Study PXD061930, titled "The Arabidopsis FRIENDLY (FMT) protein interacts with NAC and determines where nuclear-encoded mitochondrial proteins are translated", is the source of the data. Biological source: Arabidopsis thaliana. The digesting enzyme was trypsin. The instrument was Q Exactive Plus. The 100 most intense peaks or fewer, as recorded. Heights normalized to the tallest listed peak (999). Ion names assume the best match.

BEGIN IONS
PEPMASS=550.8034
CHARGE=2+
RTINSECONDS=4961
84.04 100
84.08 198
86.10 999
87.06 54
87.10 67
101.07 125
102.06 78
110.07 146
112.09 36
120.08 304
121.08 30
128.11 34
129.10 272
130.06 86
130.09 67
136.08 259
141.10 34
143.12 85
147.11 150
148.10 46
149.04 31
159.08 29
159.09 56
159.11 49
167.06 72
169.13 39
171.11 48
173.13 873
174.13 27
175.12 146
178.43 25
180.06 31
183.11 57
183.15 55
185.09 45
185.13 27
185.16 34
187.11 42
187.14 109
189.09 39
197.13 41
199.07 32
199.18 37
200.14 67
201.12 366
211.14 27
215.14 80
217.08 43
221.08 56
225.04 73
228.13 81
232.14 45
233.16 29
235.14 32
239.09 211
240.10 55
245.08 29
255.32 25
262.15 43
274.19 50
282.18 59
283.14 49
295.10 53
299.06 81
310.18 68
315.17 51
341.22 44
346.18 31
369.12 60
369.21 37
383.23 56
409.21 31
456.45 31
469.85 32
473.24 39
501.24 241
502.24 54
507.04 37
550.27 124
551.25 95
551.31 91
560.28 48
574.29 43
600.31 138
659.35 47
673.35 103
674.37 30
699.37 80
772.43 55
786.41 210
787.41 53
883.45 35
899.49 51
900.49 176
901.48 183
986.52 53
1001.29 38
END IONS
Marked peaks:
ion	m/z
K-NH3 immonium	84.08
L/I immonium	86.10
N immonium	87.06
L/I immonium iso1	87.10
y1-H2O+	129.10
y1-NH3+	130.09
Y immonium	136.08
y1+	147.11
a2+	173.13
a2+ iso1	174.13
b2-H2O+	183.11
b2+	201.12
y2+	310.18
b3+	315.17
y3+	473.24
y4+	574.29
y5+	673.35
y7-NH3+	883.45
y7+	900.49
Proposed sequence: TVNIVTYYK
Posterior probability: 99%
Mods: none
Backbone bonds with an ion: 7 of 8